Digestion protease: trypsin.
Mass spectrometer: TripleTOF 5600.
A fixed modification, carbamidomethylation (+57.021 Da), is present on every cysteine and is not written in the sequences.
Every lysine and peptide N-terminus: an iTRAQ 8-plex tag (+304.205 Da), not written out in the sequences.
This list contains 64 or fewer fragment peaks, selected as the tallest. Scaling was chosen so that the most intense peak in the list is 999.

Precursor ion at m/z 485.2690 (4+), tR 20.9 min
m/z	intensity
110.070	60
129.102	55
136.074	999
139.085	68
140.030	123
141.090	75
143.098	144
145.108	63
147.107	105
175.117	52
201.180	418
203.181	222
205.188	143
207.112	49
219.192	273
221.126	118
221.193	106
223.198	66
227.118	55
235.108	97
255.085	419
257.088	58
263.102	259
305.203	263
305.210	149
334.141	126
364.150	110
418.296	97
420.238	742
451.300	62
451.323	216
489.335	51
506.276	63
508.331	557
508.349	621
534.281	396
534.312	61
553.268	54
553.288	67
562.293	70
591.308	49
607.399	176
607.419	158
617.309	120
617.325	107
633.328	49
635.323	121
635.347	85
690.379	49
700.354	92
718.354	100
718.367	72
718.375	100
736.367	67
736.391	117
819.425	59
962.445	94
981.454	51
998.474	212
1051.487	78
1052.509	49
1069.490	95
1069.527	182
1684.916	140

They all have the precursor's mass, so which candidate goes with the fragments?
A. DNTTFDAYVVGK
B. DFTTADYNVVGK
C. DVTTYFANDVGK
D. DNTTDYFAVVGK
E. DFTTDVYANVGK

A: DNTTFDAYVVGK. Series b and y, matched ions: 9 for A, 4 for B, 4 for C, 7 for D and 4 for E.

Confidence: 99%
Peak identities: Y immonium (136.074), tag ion (305.210), FDA internal (334.141), TFD internal (364.150), b1 (420.238), y1 (451.323), y2 (508.331), b2 (534.281), y3 (607.399), b3-H2O (617.325), b3 (635.323), b4-H2O (718.367), b4 (736.367), b6-NH3 (981.454), b6 (998.474), b7-H2O (1051.487), b7 (1069.527)